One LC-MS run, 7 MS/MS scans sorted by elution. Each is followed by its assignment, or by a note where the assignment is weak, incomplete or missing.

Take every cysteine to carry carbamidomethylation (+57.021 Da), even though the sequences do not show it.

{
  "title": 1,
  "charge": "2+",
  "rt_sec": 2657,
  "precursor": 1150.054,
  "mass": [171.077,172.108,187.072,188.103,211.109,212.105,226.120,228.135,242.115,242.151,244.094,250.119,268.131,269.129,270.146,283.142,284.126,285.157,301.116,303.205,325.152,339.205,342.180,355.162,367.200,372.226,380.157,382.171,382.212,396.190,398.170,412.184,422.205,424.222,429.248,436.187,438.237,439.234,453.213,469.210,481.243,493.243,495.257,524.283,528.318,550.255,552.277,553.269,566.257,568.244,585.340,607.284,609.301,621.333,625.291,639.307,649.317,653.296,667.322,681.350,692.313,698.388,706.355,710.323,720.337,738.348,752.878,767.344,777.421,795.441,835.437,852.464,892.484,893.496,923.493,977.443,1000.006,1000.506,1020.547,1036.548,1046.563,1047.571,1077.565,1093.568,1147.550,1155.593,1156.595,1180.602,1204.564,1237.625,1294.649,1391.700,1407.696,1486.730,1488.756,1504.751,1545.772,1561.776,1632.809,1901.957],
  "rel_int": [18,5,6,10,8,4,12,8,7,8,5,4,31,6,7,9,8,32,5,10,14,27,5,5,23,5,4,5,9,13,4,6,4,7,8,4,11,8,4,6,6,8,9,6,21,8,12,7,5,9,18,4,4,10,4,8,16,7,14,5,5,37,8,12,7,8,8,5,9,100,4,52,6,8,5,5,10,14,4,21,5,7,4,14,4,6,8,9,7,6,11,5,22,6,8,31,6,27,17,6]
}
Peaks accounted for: y3 = 303.205 | y5 = 528.318 | y6 = 585.340 | y7 = 698.388 | y8 = 795.441 | y9 = 852.464 | y10 = 923.493 | y11 = 1036.548 | y12 = 1093.568 | y13 = 1180.602 | y14 = 1237.625 | y15 = 1294.649 | y16 = 1407.696 | y17 = 1504.751 | y17^2 = 752.878 | y18 = 1561.776 | y19 = 1632.809 | y22 = 1901.957 | y23^2 = 1000.006 | b2 = 187.072 | b3 = 244.094 | b4 = 301.116 | b5 = 398.170 | b7 = 568.244 | b9 = 738.348 | y9-NH3 = 835.437 | y17-H2O = 1486.730 | b5-H2O = 380.157 | b9-H2O = 720.337 | P(ox)G internal = 171.077 | PP(ox) internal = 211.109 | GGP internal = 212.105 | PQ internal = 226.120 | GVA internal = 228.135 | GP(ox)A internal = 242.115 | GPP(ox) internal = 268.131 | P(ox)GV internal = 270.146 | GPQ internal = 283.142 | QGV internal = 285.157 | GGPP(ox) internal = 325.152 | PP(ox)GV internal = 367.200 | PQGV internal = 382.212 | P(ox)GPQ internal = 396.190 | PP(ox)GGS internal = 412.184 | PP(ox)GVA internal = 438.237 | P(ox)GPQG internal = 453.213 | PP(ox)GGSG internal = 469.210 | PP(ox)GPQ internal = 493.243 | PP(ox)GVAG internal = 495.257 | y23^2+i = 1000.506
Best match: GEGGPP(ox)GVAGPP(ox)GGSGP(ox)AGPP(ox)GPQGVK [more likely than not]

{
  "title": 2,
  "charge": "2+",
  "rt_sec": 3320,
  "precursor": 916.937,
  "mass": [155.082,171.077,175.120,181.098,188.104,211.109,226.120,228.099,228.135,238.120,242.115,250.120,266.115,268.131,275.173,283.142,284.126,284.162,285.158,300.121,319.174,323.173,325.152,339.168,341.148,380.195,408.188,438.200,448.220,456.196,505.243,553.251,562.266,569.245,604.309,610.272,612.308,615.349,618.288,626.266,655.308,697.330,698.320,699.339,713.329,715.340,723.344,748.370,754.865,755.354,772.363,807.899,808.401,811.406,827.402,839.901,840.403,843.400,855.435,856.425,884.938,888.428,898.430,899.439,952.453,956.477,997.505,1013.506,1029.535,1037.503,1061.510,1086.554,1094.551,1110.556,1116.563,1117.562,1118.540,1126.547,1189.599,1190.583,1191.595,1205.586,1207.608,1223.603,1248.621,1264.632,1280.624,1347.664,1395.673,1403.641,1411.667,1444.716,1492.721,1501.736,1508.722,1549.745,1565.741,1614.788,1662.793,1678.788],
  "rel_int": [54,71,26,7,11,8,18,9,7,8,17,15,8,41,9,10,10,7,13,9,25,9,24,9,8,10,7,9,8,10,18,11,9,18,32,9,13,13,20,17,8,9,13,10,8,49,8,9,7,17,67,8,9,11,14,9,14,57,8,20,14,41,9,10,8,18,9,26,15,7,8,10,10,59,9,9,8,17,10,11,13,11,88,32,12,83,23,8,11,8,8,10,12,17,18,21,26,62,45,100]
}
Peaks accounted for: y1 = 175.120 | y3 = 319.174 | y4 = 448.220 | y5 = 505.243 | y6 = 618.288 | y7 = 715.340 | y8 = 772.363 | y9 = 843.400 | y10 = 956.477 | y11 = 1013.506 | y12 = 1110.556 | y13 = 1207.608 | y13^2 = 604.309 | y14 = 1264.632 | y15 = 1395.673 | y16 = 1508.722 | y16^2 = 754.865 | y17 = 1565.741 | y18 = 1678.788 | y18^2 = 839.901 | y19^2 = 888.428 | b2 = 155.082 | b3 = 268.131 | b4 = 325.152 | b5 = 438.200 | b6 = 569.245 | b7 = 626.266 | b12 = 1061.510 | b13 = 1118.540 | y7-H2O = 697.330 | y7-NH3 = 698.320 | y13-H2O = 1189.599 | y13-NH3 = 1190.583 | b3-H2O = 250.120 | P(ox)G internal = 171.077 | PP(ox) internal = 211.109 | AGP internal = 226.120 | P(ox)GP(ox) internal = 284.126 | P(ox)GE internal = 300.121 | AGPP(ox) internal = 339.168 | y18^2+i = 840.403 | y13-NH3+i = 1191.595
Best match: GPP(ox)GP(ox)MGPPGLAGPP(ox)GESGR [more likely than not] or GPP(ox)GPM(ox)GPPGLAGPP(ox)GESGR [less likely]

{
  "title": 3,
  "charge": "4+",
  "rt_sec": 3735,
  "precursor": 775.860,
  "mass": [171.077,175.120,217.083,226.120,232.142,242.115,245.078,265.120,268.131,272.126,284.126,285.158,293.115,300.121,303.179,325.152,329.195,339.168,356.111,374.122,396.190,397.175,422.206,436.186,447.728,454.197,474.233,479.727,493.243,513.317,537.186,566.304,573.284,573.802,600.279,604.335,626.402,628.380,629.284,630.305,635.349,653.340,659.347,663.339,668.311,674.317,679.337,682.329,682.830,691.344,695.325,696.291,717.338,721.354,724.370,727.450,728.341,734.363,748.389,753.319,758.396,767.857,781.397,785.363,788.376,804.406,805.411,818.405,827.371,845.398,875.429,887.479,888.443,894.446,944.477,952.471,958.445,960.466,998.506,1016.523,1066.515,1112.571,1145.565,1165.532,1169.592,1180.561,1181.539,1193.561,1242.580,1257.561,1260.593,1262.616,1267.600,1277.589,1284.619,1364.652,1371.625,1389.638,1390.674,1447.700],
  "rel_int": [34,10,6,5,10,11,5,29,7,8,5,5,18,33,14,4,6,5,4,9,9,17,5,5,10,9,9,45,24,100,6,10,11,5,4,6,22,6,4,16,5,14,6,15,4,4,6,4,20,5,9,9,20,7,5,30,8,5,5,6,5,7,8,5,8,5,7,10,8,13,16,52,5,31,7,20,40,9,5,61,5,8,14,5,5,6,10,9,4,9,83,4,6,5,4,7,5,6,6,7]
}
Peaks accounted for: y1 = 175.120 | y3 = 329.195 | y5 = 573.284 | y6 = 630.305 | y7 = 717.338 | y8 = 788.376 | y9 = 845.398 | y10 = 958.445 | y10^2 = 479.727 | y13 = 1257.561 | y13^2 = 629.284 | y17^2 = 827.371 | b14 = 1262.616 | b15 = 1390.674 | b16 = 1447.700 | y6-CH4SO = 566.304 | y7-CH4SO = 653.340 | y9-CH4SO = 781.397 | y10-CH4SO = 894.446 | y10-CH4SO^2 = 447.728 | y13-CH4SO = 1193.561 | y29-H2O^2 = 1371.625
Best match: GLP(ox)GPPGAP(ox)GPQGFQGPP(ox)GEP(ox)GEP(ox)GASGPM(ox)GPR [less likely]

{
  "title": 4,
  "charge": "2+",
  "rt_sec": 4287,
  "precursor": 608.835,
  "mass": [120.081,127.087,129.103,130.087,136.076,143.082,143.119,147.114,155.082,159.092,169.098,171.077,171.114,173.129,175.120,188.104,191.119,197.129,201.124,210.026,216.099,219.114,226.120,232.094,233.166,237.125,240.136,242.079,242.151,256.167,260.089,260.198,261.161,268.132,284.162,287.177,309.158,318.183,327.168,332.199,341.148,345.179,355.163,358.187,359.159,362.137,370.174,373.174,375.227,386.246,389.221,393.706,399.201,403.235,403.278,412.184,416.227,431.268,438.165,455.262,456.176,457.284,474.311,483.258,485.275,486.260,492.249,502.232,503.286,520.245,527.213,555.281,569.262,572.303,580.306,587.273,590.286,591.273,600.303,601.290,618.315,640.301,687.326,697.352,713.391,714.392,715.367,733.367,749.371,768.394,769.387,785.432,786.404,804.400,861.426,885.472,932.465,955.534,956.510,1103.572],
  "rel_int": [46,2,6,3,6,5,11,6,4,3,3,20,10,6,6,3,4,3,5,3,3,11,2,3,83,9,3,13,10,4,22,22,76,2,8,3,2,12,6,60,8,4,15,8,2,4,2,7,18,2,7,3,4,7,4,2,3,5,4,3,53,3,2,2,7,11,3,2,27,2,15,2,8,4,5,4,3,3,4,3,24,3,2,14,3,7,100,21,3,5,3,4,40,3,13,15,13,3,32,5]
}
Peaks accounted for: y1 = 147.114 | y2 = 260.198 | y3 = 375.227 | y4 = 503.286 | y5 = 618.315 | y6 = 715.367 | y6^2 = 358.187 | y7 = 786.404 | y7^2 = 393.706 | y8 = 885.472 | y9 = 956.510 | y10 = 1103.572 | b2 = 261.161 | b3 = 332.199 | b4 = 431.268 | b7 = 714.392 | y1-H2O = 129.103 | y1-NH3 = 130.087 | y4-H2O = 485.275 | y4-NH3 = 486.260 | y5-NH3 = 601.290 | a2 = 233.166 | AV-CO internal = 143.119 | AP internal = 169.098 | AV internal = 171.114 | FA-CO internal = 191.119 | FA internal = 219.114 | AVA internal = 242.151 | FAV internal = 318.183 | PN(deam)Q internal = 341.148 | FAVA internal = 389.221 | APN(deam)Q internal = 412.184 | PN(deam)QN(deam) internal = 456.176 | PN(deam)QN(deam)L internal = 569.262 | immonium F = 120.081
Best match: LFAVAPN(deam)QN(deam)LK [almost certain]
Elemental formula: C56H89N13O17 | Theoretical neutral mass: 1215.6499 Da | Species: Homo sapiens

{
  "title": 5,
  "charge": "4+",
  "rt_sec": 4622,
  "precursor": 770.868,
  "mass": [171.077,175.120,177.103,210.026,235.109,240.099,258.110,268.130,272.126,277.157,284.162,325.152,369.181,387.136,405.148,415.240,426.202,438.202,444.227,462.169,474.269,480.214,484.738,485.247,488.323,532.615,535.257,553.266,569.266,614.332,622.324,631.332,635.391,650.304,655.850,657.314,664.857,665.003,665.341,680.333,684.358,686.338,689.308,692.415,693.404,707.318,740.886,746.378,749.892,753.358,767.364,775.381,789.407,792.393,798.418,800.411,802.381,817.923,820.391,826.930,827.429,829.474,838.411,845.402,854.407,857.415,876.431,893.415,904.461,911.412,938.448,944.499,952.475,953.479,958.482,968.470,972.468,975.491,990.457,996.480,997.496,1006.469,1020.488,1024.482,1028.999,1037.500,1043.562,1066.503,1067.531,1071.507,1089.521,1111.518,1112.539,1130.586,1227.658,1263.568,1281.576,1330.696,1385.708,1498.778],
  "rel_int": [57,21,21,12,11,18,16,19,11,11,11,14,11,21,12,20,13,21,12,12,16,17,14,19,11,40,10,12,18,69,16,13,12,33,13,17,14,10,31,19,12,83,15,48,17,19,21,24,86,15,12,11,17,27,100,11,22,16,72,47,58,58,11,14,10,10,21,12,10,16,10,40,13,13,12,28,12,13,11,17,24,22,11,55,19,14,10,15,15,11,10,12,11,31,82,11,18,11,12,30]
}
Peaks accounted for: y1 = 175.120 | y4 = 488.323 | y5 = 635.391 | y6 = 692.415 | y7 = 829.474 | y7^2 = 415.240 | y8 = 944.499 | y9 = 1043.562 | y11 = 1227.658 | y11^2 = 614.332 | y12^2 = 664.857 | y14 = 1498.778 | y14^2 = 749.892 | y15^2 = 798.418 | y15^3 = 532.615 | y16^2 = 826.930 | y19^2 = 972.468 | y20^2 = 1028.999 | y20^3 = 686.338 | b11 = 1024.482 | b14 = 1281.576 | y12-H2O^2 = 655.850 | y13-H2O^2 = 684.358 | y14-H2O^2 = 740.886 | y15-H2O^2 = 789.407 | y16-H2O^2 = 817.923 | y20-NH3^2 = 1020.488 | b11-H2O = 1006.469 | b14-H2O = 1263.568 | a2 = 177.103 | a11 = 996.480 | P(ox)G internal = 171.077 | P(ox)GS-H2O internal = 240.099 | P(ox)GS internal = 258.110 | P(ox)GP internal = 268.130 | P(ox)GT internal = 272.126 | GLP(ox) internal = 284.162 | GPP(ox)G internal = 325.152 | PP(ox)GT internal = 369.181 | P(ox)GSM(ox) internal = 405.148 | P(ox)GPP(ox)G internal = 438.202 | P(ox)GSM(ox)G internal = 462.169 | PP(ox)GPD internal = 480.214 | P(ox)GPP(ox)GP internal = 535.257 | P(ox)GPDGL internal = 553.266 | y16^2+i = 827.429
Best match: GFP(ox)GPP(ox)GPDGLP(ox)GSM(ox)GPP(ox)GTPSVDHGFLVTR [more likely than not]

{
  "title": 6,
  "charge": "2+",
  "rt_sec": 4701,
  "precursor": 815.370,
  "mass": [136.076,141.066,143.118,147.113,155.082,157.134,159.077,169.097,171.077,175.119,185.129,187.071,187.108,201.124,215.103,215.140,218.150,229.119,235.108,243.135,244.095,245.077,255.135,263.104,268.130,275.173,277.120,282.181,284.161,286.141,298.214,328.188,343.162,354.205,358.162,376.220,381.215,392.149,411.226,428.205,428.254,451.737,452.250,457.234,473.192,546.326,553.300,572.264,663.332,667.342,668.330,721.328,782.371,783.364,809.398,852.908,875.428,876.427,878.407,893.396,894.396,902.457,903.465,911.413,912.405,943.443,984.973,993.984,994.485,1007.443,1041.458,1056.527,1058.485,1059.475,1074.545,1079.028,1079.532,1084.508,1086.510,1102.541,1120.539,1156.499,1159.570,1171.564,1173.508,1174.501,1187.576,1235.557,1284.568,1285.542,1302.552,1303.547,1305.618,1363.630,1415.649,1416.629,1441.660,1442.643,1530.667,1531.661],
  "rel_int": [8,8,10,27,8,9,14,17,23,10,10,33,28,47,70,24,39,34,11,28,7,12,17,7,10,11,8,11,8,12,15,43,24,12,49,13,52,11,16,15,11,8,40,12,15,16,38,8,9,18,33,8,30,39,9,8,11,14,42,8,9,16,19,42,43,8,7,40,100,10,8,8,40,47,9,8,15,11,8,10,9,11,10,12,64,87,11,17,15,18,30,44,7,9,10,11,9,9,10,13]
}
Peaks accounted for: y1 = 147.113 | y2 = 218.150 | y3 = 381.215 | y4 = 452.250 | y5 = 553.300 | y6 = 668.330 | y7 = 782.371 | y8 = 911.413 | y9 = 1058.485 | y10 = 1173.508 | y11 = 1302.552 | y12 = 1415.649 | y13 = 1530.667 | b2 = 215.103 | b3 = 328.188 | b4 = 457.234 | b5 = 572.264 | y2-NH3 = 201.124 | y8-H2O = 893.396 | y8-NH3 = 894.396 | y9-NH3 = 1041.458 | a2 = 187.108 | DLE internal = 358.162 | EDF internal = 392.149 | DLED internal = 473.192 | immonium Y = 136.076 | y10+i = 1174.501 | y11+i = 1303.547 | y13+i = 1531.661
Best match: VDLEDFENN(deam)TAYAK [about even] or VDLEDFEN(deam)NTAYAK [about even]
Species: Homo sapiens

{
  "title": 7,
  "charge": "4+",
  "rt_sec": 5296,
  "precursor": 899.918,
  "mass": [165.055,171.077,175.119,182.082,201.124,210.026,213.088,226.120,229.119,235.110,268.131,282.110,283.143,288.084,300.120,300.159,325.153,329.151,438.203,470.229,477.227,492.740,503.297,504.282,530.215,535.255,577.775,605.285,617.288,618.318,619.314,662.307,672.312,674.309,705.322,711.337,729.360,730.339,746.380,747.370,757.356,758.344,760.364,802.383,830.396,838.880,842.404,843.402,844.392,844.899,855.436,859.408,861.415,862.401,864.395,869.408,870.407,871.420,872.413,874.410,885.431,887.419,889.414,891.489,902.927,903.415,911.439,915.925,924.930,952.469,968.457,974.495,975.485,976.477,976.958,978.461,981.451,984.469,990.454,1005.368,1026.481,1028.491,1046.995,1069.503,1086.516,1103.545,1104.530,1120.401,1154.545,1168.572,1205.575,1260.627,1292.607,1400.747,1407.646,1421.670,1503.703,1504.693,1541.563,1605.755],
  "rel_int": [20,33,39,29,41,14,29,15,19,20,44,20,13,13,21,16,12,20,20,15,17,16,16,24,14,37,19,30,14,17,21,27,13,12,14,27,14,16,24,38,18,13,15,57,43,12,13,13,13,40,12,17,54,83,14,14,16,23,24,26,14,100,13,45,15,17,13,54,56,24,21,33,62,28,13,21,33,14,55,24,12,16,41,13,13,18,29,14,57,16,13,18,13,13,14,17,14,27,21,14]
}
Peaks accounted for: y1 = 175.119 | y4 = 504.282 | y5 = 619.314 | y6 = 747.370 | y7 = 862.401 | y8 = 975.485 | y9 = 1104.530 | y10 = 1205.575 | y11 = 1292.607 | y12 = 1407.646 | y13 = 1504.693 | y27^2 = 1605.755 | b2 = 229.119 | b3 = 300.159 | b13^2 = 757.356 | b14^2 = 838.880 | b15^2 = 874.410 | b16^2 = 924.930 | b17^2 = 990.454 | b18^2 = 1046.995 | y6-H2O = 729.360 | y6-NH3 = 730.339 | y7-H2O = 844.392 | y9-H2O = 1086.516 | b5-H2O = 470.229 | b16-H2O^2 = 915.925 | b17-H2O^2 = 981.451 | a2 = 201.124 | PDS-H2O internal = 282.110 | PDS internal = 300.120 | PDSTE internal = 530.215
Best match: DIASTPHELYRN(deam)DYATMLPDSTEIDQDTIN(deam)R [highly likely]
Elemental formula: C152H234N40O59S | Theoretical neutral mass: 3595.6261 Da | Species: Homo sapiens

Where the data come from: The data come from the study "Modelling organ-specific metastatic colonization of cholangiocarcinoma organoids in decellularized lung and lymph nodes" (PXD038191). Species of origin: Homo sapiens. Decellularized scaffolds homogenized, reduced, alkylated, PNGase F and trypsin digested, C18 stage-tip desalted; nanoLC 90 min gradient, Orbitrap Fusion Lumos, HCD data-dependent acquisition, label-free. Conditions of this sample: material: decellularized lung tissue. Proteins were proteolysed with trypsin. Fragmentation by HCD; spectra measured on Orbitrap Fusion Lumos.